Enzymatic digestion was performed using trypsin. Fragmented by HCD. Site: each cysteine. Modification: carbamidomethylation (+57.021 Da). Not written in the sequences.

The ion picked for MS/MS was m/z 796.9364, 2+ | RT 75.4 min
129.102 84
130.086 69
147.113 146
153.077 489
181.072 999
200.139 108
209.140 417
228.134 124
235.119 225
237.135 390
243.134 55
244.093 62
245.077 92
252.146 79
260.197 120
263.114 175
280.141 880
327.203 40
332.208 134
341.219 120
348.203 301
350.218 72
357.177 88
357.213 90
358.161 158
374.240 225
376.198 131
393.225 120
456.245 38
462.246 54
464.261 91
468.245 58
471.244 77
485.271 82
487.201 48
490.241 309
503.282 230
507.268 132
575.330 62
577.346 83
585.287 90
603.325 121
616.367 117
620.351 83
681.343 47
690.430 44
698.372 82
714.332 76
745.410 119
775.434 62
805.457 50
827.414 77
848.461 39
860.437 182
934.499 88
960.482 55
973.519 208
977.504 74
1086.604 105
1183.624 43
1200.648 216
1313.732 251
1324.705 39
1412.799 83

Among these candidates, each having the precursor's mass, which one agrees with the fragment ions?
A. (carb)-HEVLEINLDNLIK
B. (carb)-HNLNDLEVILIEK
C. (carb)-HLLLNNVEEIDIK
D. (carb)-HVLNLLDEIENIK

The peptide is (carb)-HVLNLLDEIENIK (D). Matched ions (b and y): 4 for A, 3 for B, 4 for C and 19 for D.

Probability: 99%
Peak identities:
* 129.102 = y1-H2O
* 130.086 = y1-NH3
* 147.113 = y1
* 153.077 = a1
* 181.072 = b1
* 200.139 = internal LN-CO
* 228.134 = internal LN
* 243.134 = internal EI
* 244.093 = internal EN
* 245.077 = internal DE
* 252.146 = a2
* 260.197 = y2
* 280.141 = b2
* 327.203 = internal VLN
* 341.219 = internal LNL
* 357.177 = internal IEN
* 357.213 = y3-NH3
* 358.161 = internal LDE
* 374.240 = y3
* 393.225 = b3
* 456.245 = internal NLLD
* 471.244 = internal LLDE
* 485.271 = y4-H2O
* 487.201 = internal DEIE
* 490.241 = b4-NH3
* 503.282 = y4
* 507.268 = b4
* 603.325 = b5-NH3
* 616.367 = y5
* 620.351 = b5
* 745.410 = y6
* 848.461 = b7
* 860.437 = y7
* 960.482 = b8-NH3
* 973.519 = y8
* 977.504 = b8
* 1086.604 = y9
* 1183.624 = y10-NH3
* 1200.648 = y10
* 1313.732 = y11
* 1412.799 = y12